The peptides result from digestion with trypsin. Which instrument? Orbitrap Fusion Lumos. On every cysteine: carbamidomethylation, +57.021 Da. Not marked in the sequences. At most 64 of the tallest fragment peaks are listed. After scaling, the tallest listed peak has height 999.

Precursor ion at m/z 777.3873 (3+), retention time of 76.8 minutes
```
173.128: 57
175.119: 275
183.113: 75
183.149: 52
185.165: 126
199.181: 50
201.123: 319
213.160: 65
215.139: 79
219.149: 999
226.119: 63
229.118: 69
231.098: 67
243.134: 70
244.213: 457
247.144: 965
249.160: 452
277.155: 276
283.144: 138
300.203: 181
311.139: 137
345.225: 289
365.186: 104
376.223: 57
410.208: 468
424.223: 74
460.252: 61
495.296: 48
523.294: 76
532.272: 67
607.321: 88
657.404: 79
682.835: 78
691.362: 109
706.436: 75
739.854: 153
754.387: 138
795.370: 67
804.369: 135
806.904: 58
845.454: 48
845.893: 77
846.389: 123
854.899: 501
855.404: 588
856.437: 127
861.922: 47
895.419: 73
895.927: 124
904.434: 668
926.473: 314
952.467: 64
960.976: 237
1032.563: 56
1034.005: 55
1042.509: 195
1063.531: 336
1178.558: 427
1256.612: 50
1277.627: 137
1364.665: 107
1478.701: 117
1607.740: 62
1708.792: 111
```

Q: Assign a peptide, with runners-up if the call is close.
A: VFYIVTENSVDHATFFDAVR, 0.99

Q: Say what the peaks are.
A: int(VT-CO) = 173.128 | y1 = 175.119 | int(VT-H2O) = 183.113 | int(IV-CO) = 185.165 | int(VT) = 201.123 | int(IV) = 213.160 | a2 = 219.149 | int(TE) = 231.098 | b2 = 247.144 | int(YI-CO) = 249.160 | int(YI) = 277.155 | int(FY-CO) = 283.144 | int(FY) = 311.139 | y3 = 345.225 | int(YIV) = 376.223 | b3 = 410.208 | int(FYI) = 424.223 | y4 = 460.252 | a4 = 495.296 | b4 = 523.294 | y9^2 = 532.272 | y5 = 607.321 | y12^2 = 682.835 | y13^2 = 739.854 | y6 = 754.387 | y14-H2O^2 = 795.370 | y14^2 = 804.369 | y15-H2O^2 = 845.893 | y15-NH3^2 = 846.389 | y15^2 = 854.899 | y15^2 M+1 = 855.404 | y16-NH3^2 = 895.927 | y16^2 = 904.434 | y8 = 926.473 | y17-NH3^2 = 952.467 | y17^2 = 960.976 | y18^2 = 1042.509 | y9 = 1063.531 | y10 = 1178.558 | y11 = 1277.627 | y12 = 1364.665 | y13 = 1478.701 | y14 = 1607.740 | y15 = 1708.792

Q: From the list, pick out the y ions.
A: y1, y3, y4, y5, y6, y8, y9, y10, y11, y12, y13, y14, y15, y16, y17 and y18.